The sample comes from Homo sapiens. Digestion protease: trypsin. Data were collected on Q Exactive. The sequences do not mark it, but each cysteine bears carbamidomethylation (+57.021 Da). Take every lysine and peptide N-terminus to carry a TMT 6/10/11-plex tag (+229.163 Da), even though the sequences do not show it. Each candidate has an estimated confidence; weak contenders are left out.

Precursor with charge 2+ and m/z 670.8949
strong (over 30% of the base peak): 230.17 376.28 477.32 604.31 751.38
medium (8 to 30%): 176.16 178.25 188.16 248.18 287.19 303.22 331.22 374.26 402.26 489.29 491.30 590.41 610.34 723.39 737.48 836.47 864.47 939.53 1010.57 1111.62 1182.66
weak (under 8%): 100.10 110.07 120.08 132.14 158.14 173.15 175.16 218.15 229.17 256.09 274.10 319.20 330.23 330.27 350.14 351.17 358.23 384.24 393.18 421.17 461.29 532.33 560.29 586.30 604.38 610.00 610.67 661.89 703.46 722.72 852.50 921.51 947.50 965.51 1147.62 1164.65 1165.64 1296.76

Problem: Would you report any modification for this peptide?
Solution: No, none.

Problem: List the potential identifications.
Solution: TASDFITK
How sure: 99%
Also possible: none

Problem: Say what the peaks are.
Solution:
120.08	imm F
230.17	cleaved tag
256.09	int. ASD-H2O
274.10	int. ASD
303.22	a1
331.22	b1
350.14	int. SDF
374.26	a2
376.28	y1
384.24	b2-H2O
402.26	b2
421.17	int. ASDF
461.29	a3
477.32	y2
489.29	b3
586.30	b4-H2O
590.41	y3
604.31	b4
661.89	p-H2O(2+)
723.39	a5
737.48	y4
751.38	b5
836.47	a6
852.50	y5
864.47	b6
939.53	y6
947.50	b7-H2O
965.51	b7
1010.57	y7

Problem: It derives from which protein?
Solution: Gelsolin (GSN, P06396), residues 361 to 368.

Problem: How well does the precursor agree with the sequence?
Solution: The theoretical value, m/z 670.8949, yields a relative error of 0.0 ppm.

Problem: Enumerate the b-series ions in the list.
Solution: b1, b2, b3, b4, b5, b6 and b7.

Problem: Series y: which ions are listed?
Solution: y1, y2, y3, y4, y5, y6 and y7.